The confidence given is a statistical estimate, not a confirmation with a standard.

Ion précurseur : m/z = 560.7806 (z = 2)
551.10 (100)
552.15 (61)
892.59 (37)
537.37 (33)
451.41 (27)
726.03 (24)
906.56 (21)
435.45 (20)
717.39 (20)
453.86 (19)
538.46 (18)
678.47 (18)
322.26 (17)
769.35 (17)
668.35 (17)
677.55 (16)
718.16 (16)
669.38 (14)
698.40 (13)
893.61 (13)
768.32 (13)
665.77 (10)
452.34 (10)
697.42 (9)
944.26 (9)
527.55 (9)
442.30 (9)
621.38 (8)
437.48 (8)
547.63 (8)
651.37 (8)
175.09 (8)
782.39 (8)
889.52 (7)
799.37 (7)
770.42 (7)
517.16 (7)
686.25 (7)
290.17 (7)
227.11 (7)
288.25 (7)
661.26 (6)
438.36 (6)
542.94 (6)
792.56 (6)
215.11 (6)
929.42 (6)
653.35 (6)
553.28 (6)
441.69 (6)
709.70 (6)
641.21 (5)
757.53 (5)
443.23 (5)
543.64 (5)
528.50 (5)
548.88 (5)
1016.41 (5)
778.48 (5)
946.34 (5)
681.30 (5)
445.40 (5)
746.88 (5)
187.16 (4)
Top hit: DVNNGWLFR
Confidence in the match: 0.99
Modified residues: none
Calculated monoisotopic mass: 1119.5461 Da
Intensity explained: 23%
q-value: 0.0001
Precursor neutral mass: 1119.547 Da
Marked peaks:
175.09 y1
322.26 y2
435.45 y3
621.38 y4
678.47 y5
792.56 y6
906.56 y7
453.86 y7++
215.11 b2
686.25 b6
799.37 b7
946.34 b8
889.52 y7-NH3
668.35 b6-H2O
782.39 b7-NH3
929.42 b8-NH3
187.16 a2

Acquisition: Species in the dataset: Bathymodiolus thermophilus and Bathymodiolus azoricus. Sample details: material: gill tissue. The peptides come from proteins digested with trypsin. Fragment masses are of low resolution, good to about 0.5 m/z.